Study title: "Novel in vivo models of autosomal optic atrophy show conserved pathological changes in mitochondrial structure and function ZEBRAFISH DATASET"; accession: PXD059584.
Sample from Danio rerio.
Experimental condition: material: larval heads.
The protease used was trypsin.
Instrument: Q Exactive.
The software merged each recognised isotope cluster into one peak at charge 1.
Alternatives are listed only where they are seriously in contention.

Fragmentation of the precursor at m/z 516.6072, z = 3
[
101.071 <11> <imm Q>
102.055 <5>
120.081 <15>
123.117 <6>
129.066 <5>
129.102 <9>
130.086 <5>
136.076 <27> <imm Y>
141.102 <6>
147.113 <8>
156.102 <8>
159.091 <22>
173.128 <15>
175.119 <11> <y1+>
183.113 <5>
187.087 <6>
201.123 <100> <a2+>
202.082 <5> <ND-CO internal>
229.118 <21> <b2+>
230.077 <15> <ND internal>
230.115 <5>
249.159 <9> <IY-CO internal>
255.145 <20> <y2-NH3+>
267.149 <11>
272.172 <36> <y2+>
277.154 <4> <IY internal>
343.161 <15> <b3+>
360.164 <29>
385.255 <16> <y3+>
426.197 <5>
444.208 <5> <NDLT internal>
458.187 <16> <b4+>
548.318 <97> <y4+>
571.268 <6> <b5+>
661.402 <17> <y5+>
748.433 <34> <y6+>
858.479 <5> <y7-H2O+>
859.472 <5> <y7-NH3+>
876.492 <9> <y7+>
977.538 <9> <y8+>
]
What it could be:
1. DINDLTQSIYIPR (99%)
Modifications: none; Elemental formula: C68H110N18O23; Intensity explained: 75%; Bond coverage: 11 of 12; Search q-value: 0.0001; Measured neutral mass: 1546.800 Da; Residues the ladder does not order: D1-I2